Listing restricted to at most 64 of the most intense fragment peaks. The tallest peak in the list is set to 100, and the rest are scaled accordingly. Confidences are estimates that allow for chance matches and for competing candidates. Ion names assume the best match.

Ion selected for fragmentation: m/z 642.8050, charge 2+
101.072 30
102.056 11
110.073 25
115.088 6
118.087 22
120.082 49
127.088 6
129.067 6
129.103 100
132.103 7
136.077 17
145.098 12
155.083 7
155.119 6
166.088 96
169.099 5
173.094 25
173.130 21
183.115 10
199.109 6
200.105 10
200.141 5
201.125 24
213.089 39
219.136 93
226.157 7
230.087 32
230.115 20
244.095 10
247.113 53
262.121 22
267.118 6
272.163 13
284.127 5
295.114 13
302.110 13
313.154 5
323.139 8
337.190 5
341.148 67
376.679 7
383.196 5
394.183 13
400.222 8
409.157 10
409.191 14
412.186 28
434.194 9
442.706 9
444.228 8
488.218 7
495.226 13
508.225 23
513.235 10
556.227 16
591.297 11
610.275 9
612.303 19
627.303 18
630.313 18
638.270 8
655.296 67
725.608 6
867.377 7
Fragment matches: 219.14 [y2]; 341.15 [internal-PDQ]; 655.30 [b5]; 247.11 [b2]; 120.08 [immonium F]; 101.07 [immonium Q]; 412.19 [internal-PDQA]; 201.13 [y2-H2O]; 508.23 [b4]; 118.09 [y1]; 612.30 [y6-H2O]; 627.30 [a5]; 630.31 [y6]; 556.23 [internal-M[Oxidation]FNF]; 409.19 [internal-FNF]; 394.18 [b3]; 272.16 [y3-H2O]; 591.30 [b5-CH4SO]; 513.24 [internal-PDQAT]; 183.12 [b2-CH4SO]; 409.16 [internal-M[Oxidation]FN]; 444.23 [b4-CH4SO]; 638.27 [b5-NH3]; 400.22 [y4-H2O]; 867.38 [b7]; 488.22 [internal-FPDQ]
Proposed sequence: VM[Oxidation]FNFPDQATV
Reliability: 99%
PTMs: oxidation on M2
Elemental formula: C58H85N13O18S
Calculated monoisotopic mass: 1283.5856 Da
Mass error: +7.6 ppm
Explained intensity: 51%
From protein: Neurobeachin (NBEA, Q8NFP9)
Residues: 2237-2247
Taxon: Homo sapiens
Observed mass: 1283.595 Da
Residues the ladder does not order: V1-M2, P6-D7, Q8-A9

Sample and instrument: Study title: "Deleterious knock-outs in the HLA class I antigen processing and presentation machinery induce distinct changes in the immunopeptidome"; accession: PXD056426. Biological source: Homo sapiens. Sample details: strain: HAP1; material: cultured cells; extract: HLA class I immunopeptides (W6/32 immunoprecipitation). No protease step here; the peptides were measured undigested. MS/MS on Q Exactive HF, fragmentation by HCD.